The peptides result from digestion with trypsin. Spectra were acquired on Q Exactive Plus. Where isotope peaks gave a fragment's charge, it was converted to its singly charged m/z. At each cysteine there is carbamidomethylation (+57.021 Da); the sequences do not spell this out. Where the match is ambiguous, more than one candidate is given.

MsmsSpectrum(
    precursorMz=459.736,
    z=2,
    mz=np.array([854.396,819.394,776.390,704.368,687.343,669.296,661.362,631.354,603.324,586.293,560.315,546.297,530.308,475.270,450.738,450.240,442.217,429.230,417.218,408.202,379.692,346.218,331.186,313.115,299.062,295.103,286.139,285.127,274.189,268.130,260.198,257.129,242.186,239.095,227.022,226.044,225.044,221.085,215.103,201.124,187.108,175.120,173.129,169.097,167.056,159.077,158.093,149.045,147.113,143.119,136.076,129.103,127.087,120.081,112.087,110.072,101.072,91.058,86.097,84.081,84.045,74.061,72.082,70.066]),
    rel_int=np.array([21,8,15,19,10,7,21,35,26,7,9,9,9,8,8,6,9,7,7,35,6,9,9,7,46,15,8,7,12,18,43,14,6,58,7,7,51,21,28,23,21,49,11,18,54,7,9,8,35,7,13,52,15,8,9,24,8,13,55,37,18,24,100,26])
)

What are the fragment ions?
y1 (175.120), y2 (346.218), y3 (475.270), y4 (546.297), y5 (603.324), y6 (704.368), y7 (819.394), b2 (215.103), y1-NH3 (158.093), y5-NH3 (586.293), y6-NH3 (687.343), a2 (187.108), prec-H2O^2 (450.738), imm. V (72.082), imm. T (74.061), imm. E-H2O (84.045), imm. R-NH3 (112.087)

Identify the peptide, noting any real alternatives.
VDTGAEK[Carbamyl]R, probability 90%

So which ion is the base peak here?
It is imm. V at m/z 72.082: the immonium ion of valine.

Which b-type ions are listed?
b2.